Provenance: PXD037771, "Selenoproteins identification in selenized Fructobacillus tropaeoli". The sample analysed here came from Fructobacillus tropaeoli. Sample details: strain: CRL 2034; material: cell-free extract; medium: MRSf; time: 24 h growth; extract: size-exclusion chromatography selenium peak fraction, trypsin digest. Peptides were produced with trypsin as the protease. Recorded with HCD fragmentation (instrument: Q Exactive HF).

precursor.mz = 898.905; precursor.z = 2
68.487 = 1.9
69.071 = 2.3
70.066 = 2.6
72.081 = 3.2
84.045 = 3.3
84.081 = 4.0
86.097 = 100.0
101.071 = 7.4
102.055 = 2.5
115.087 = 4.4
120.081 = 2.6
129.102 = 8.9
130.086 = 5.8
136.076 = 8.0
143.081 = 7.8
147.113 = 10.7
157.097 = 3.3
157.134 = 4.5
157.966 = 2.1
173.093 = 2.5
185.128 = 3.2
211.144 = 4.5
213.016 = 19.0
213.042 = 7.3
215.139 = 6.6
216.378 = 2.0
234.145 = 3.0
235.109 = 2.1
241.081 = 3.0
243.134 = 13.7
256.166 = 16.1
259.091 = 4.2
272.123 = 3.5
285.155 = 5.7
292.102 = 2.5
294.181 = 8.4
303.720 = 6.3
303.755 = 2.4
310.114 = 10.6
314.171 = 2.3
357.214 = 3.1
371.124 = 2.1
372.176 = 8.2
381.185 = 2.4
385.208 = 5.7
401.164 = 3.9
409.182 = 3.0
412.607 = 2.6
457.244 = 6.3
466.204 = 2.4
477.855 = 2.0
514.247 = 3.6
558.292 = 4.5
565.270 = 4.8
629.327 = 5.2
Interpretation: AAIEEYDQTM[+15.9949]ATYFK, almost certain
Mods: oxidation on M10
Elemental formula: C80H117N17O28S
Cleavages seen: 9 of 14
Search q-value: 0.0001
From protein: Nitroreductase (NfnB) (R53137_KAKDMLNK_00748, A0ABM9MTT8)
Location: 196-210
Precursor neutral mass: 1795.795 Da
Order not shown by the fragments: Y6-M10
Annotation: 147.113 (y1), 294.181 (y2), 457.244 (y3), 558.292 (y4), 629.327 (y5), 143.081 (b2), 256.166 (b3), 385.208 (b4), 514.247 (b5), 129.102 (y1-H2O), 130.086 (y1-NH3), 115.087 (a2), 357.214 (a4), 157.134 (AI-CO internal), 173.093 (AT internal), 185.128 (AI internal), 215.139 (IE-CO internal), 241.081 (EE-H2O internal), 243.134 (IE internal), 259.091 (EE internal), 314.171 (AIE internal), 372.176 (IEE internal), 84.045 (imm. E-H2O), 84.081 (imm. K-NH3), 86.097 (imm. L/I), 101.071 (imm. Q), 102.055 (imm. E), 120.081 (imm. F), 136.076 (imm. Y)